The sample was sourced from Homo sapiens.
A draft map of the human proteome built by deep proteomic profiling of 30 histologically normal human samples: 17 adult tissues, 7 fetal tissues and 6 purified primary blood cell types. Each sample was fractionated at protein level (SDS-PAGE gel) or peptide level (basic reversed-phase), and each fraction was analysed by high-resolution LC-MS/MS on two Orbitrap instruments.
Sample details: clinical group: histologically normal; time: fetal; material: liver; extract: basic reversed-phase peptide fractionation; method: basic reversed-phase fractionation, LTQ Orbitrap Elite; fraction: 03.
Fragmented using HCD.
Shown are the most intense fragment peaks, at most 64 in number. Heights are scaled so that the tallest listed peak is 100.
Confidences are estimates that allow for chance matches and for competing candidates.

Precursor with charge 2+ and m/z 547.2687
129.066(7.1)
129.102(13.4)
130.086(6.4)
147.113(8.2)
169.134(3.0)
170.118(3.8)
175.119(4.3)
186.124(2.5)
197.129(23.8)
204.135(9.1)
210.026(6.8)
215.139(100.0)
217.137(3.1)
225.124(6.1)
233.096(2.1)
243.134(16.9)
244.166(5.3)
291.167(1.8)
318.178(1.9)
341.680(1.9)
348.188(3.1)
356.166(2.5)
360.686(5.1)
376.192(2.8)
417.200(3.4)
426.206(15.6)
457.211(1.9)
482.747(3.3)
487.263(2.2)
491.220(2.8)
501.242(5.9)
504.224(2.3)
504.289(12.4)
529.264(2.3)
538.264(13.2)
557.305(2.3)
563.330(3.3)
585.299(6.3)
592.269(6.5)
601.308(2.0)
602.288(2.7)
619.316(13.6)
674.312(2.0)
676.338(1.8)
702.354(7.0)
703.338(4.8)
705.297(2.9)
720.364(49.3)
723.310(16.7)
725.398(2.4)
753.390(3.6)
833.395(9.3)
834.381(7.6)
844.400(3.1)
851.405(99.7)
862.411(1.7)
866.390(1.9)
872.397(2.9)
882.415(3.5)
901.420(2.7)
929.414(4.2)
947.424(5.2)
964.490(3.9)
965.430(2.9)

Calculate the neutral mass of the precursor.
1092.523 Da, found by subtracting 1.00728 from the m/z and multiplying the difference by 2.

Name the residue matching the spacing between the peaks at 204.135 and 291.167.
It works out to 87.032, which fits serine (S) (residue mass 87.032).

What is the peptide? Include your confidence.
1. EIMTDRGSGK | very high, 99%

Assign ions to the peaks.
y1-H2O at 129.102, y1-NH3 at 130.086, y1 at 147.113, y2-H2O at 186.124, y2 at 204.135, a2 at 215.139, b2-H2O at 225.124, int(MT) at 233.096, b2 at 243.134, y3 at 291.167, y4 at 348.188, b3-H2O at 356.166, y7^2 at 360.686, y8-H2O^2 at 417.200, y8^2 at 426.206, b4-H2O at 457.211, y9^2 at 482.747, y5-NH3 at 487.263, int(MTDR) at 504.224, y5 at 504.289, precursor-H2O^2 at 538.264, y6-H2O at 601.308, y6-NH3 at 602.288, y6 at 619.316, y7-H2O at 702.354, y7-NH3 at 703.338, y7 at 720.364, y8-H2O at 833.395, y8-NH3 at 834.381, y8 at 851.405, b8-H2O at 872.397, b9-H2O at 929.414, b9 at 947.424, y9 at 964.490